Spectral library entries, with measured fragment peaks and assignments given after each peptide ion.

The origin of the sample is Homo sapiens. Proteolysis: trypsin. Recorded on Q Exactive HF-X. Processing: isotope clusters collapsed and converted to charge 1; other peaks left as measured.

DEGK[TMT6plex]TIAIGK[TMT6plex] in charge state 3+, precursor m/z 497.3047
102.055 5 immonium E
110.071 50
112.087 4
120.081 15
133.935 3
136.076 13
136.333 4
141.799 3
143.118 3
155.119 3
156.124 7
157.134 9
158.093 6
163.549 3
175.120 15
183.113 6
185.035 4
187.144 12
188.160 6
195.089 6
214.332 20
214.341 42
217.083 19 a2
230.171 100 cleaved tag
245.078 10 b2
248.182 8
255.145 5
255.175 7
285.145 11
302.099 4 b3
313.245 7
330.272 6
353.873 4
364.250 3
367.231 24
376.277 24 y1
415.289 11 y2-H2O
429.301 4
433.298 45 y2
438.268 12
460.117 3
487.378 3
491.654 4
516.335 10 int. GK[TMT6plex]T
537.344 4
546.383 18 y3
550.341 4
558.338 4
617.420 42 y4
648.884 6
650.883 4
659.355 5 b4
667.430 4
730.504 4 y5
732.411 5 a5
742.393 4 b5-H2O
760.405 4 b5
769.911 4
956.108 4
1335.856 21
1489.981 23
1616.004 13
1829.111 17
1832.110 8
Reliability: high

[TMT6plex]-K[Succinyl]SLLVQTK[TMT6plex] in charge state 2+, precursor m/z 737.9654
101.071 4 immonium Q
102.055 9
110.071 7
112.087 5
116.071 6
120.081 9
136.076 6
156.123 4
158.093 7
173.150 10
175.119 42
175.157 4
176.160 7
186.153 7
188.160 7
215.139 4
230.171 100 cleaved tag
248.181 4
269.125 6
303.224 7
331.219 16
376.277 19 y1
417.246 11
458.283 12 b1
477.324 13 y2
545.315 10 b2
546.290 8
558.348 5
605.383 14 y3
630.404 5 a3
658.399 16 b3
661.353 5
704.452 11 y4
743.489 5 a4
771.483 21 b4
817.537 6 y5
870.552 12 b5
887.602 11
915.606 6
935.453 7
998.611 7 b6
1002.656 7
1017.653 4 y7
1030.651 25
1082.522 10
1101.724 15
1129.719 16
1148.714 8
1181.589 4
1248.792 4
1276.787 11
1295.630 4
1316.800 10
1319.809 26
1374.912 20
1377.836 8
1446.858 5
1464.868 7
1474.929 84 parent
1535.906 4
1664.950 9
1794.994 4
2037.088 6
2054.108 21
Reliability: fairly high

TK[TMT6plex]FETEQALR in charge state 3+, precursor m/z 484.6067
101.071 6 immonium Q
102.055 20 immonium E
110.072 33
112.087 5 immonium R-NH3
116.071 3
120.081 100 immonium F
132.081 3
136.076 5
140.071 3
157.126 11
157.134 3
158.093 9 y1-NH3
159.092 10
175.120 41 y1
185.093 5
195.077 3
203.103 6 int. ET-CO
213.088 5 int. ET-H2O
214.322 3
216.163 3
230.171 86 cleaved tag
231.098 5 int. ET
240.099 3
248.182 6
249.124 11 int. FE-CO
271.177 5 y2-NH3
277.119 9 int. FE
279.162 9
288.204 7 y2
301.209 3
311.136 3
313.245 11
330.271 6
331.255 4
342.215 3 y3-NH3
359.156 6 int. TEQ
359.241 10 y3
376.277 13
386.261 36
415.288 6
431.319 6 a2
438.268 3
441.304 3 b2-H2O
442.288 3 b2-NH3
459.314 67 b2
469.288 2 y4-H2O
470.273 7 y4-NH3
487.300 21 y4
533.330 5
560.362 3
578.388 6 a3
598.334 4 y5-H2O
602.374 3
606.383 12 b3
616.343 14 y5
673.365 3
707.432 3 a4
717.391 34 y6
735.427 4 b4
811.400 3
828.424 9 y7-H2O
846.435 9 y7
968.528 22
993.502 3 y8
Reliability: high